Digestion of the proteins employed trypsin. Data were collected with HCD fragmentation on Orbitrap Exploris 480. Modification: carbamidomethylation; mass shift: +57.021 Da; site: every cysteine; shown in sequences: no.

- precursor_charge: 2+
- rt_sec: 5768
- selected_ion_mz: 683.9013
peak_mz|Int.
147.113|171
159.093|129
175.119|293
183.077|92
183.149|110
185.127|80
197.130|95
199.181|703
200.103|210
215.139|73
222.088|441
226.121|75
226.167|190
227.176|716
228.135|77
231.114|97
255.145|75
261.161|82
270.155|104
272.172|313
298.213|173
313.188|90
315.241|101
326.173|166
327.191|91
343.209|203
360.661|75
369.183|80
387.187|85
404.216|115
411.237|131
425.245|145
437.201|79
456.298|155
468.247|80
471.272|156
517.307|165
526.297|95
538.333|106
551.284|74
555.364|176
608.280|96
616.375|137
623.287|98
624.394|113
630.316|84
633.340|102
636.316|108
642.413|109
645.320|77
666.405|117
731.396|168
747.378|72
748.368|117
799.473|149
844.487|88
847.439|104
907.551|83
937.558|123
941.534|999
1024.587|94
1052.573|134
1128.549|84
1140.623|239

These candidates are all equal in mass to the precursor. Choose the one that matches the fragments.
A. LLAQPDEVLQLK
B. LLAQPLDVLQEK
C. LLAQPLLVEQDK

B
b and y ion matches: 7 for A, 11 for B and 8 for C.

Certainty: 99%
Fragment matches: y1 147.11 | y3 404.22 | y4 517.31 | y5 616.38 | y6 731.40 | y7 844.49 | y8 941.53 | y8++ 471.27 | y10 1140.62 | b2 227.18 | b3 298.21 | y3-NH3 387.19 | y9-NH3 1052.57 | y9-H2O++ 526.30 | a2 199.18 | internal-LA 185.13 | internal-AQ 200.10 | internal-QP 226.12 | internal-LAQ 313.19 | internal-PLD 326.17